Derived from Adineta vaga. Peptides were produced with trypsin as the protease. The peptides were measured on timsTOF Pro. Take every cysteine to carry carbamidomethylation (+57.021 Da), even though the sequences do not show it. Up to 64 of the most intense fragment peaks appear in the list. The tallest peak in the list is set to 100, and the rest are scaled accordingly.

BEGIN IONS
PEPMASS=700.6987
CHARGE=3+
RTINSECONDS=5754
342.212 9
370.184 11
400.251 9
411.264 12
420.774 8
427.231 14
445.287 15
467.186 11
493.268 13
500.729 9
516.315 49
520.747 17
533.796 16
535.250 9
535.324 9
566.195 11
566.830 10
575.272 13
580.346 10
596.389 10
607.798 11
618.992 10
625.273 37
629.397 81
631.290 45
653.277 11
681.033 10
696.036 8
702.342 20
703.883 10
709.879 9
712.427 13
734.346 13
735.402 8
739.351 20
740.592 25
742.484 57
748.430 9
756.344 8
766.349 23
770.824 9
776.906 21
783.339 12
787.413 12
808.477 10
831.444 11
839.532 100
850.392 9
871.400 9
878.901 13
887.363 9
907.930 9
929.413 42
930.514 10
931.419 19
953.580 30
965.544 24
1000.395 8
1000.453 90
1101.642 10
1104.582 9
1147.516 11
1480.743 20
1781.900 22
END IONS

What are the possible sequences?
DVHDWLYAFNPLLAGQIK
Confidence: 99%

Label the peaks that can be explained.
839.532 [y8], 1000.453 [b8], 629.397 [y6], 742.484 [y7], 516.315 [y5], 631.290 [b10^2], 929.413 [b7], 625.273 [a5], 953.580 [y9], 766.349 [b6], 653.277 [b5], 1147.516 [b9], 467.186 [b4], 580.346 [int(PLLAGQ)], 500.729 [b8^2]

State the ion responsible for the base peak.
Ion y8 is the peak at m/z 839.532: the last 8 residues (PLLAGQIK), charge 1+.

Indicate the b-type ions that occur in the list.
b4, b5, b6, b7, b8, b9 and b10.